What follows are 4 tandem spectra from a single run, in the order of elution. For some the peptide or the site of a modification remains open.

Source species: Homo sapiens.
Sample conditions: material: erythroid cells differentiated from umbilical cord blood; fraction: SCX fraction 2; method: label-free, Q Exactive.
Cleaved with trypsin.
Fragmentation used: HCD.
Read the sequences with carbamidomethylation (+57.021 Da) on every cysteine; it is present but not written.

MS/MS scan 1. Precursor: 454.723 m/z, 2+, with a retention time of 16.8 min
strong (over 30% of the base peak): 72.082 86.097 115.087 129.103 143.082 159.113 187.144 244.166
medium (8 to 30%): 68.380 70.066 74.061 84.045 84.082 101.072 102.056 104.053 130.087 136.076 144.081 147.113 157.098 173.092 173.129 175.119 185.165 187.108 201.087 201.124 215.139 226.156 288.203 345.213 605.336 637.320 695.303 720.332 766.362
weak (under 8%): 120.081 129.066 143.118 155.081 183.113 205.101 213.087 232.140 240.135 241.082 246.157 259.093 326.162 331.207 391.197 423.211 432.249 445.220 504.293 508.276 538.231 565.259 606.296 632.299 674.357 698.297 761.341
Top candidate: AAEQ(deam)YTPK
Reliability: 0.99
Formula: C40H61N9O15; Bond coverage: 6 of 7; Protein's organism: Homo sapiens; Measured neutral mass: 907.431 Da
Peak annotations: 147.113 y1; 244.166 y2; 345.213 y3; 508.276 y4; 637.320 y5; 766.362 y6; 143.082 b2; 129.103 y1-18; 130.087 y1-17; 226.156 y2-18; 115.087 a2; 70.066 immonium P; 74.061 immonium T; 84.045 immonium E-18; 84.082 immonium K-17; 102.056 immonium E; 136.076 immonium Y

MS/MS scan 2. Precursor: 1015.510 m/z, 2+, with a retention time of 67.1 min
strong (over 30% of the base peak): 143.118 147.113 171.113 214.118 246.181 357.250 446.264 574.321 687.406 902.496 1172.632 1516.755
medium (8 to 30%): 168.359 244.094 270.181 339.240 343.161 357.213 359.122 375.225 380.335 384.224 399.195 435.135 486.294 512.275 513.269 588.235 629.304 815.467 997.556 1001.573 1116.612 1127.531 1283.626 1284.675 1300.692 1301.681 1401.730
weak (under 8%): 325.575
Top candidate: AVVNEDTQGNVSQLQAEVK selected as M+1
Reliability: 0.90
Formula: C84H141N25O33; Bond coverage: 16 of 18; Protein's organism: Homo sapiens; Measured neutral mass: 2029.005 Da (M+1 peak)
Peak annotations: 147.113 y1; 246.181 y2; 375.225 y3; 446.264 y4; 574.321 y5; 687.406 y6; 815.467 y7; 902.496 y8; 1001.573 y9; 1172.632 y11; 1300.692 y12; 1401.730 y13; 1516.755 y14; 171.113 b2; 270.181 b3; 384.224 b4; 513.269 b5; 1127.531 b11; 357.213 y3-18; 143.118 a2; 214.118 int. VN; 244.094 int. NE; 343.161 int. VNE; 359.122 int. NED

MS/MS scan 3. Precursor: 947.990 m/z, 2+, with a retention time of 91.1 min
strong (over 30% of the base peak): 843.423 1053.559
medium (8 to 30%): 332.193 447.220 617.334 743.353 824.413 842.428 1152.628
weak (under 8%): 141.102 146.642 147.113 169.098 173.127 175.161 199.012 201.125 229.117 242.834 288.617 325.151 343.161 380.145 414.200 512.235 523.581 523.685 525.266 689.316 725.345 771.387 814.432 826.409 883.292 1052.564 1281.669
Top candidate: APSGTSLEVPIPEGLN(deam)GQK
Reliability: 0.99
Formula: C82H135N21O30; Bond coverage: 9 of 18; Protein's organism: Homo sapiens; Measured neutral mass: 1893.965 Da
Peak annotations: 147.113 y1; 332.193 y3; 447.220 y4; 843.423 y8; 1053.559 y10; 1152.628 y11; 1281.669 y12; 169.098 b2; 414.200 b5; 743.353 b8; 842.428 b9; 1052.564 b11; 725.345 b8-18; 824.413 b9-18; 141.102 a2; 814.432 a9; 201.125 int. SL; 229.117 int. EV; 343.161 int. PSGT; 512.235 int. PEGLN(deam)

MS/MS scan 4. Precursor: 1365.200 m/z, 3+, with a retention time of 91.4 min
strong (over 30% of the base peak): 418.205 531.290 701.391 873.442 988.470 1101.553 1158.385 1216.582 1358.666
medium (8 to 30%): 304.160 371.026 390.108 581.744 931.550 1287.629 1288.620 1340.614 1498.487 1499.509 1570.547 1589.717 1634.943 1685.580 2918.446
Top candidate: CDNCPYNHNPDQADTDNN(deam)GEGDACAADIDGDGILNER
Reliability: 0.40
Also possible: CDNCPYNHNPDQADTDNNGEGDACAADIDGDGILNER selected as M+1 0.20; CDNCPYNHN(deam)PDQADTDNNGEGDACAADIDGDGILNER 0.10; CDNCPYN(deam)HNPDQADTDNNGEGDACAADIDGDGILNER 0.10; anything else 0.20
Measured neutral mass: 4092.578 Da
Peak annotations for the leading candidate: 304.160 y2; 418.205 y3; 531.290 y4; 701.391 y6; 873.442 y8; 988.470 y9; 1101.553 y10; 1216.582 y11; 1287.629 y12; 1358.666 y13; 1589.717 y15; 390.108 b3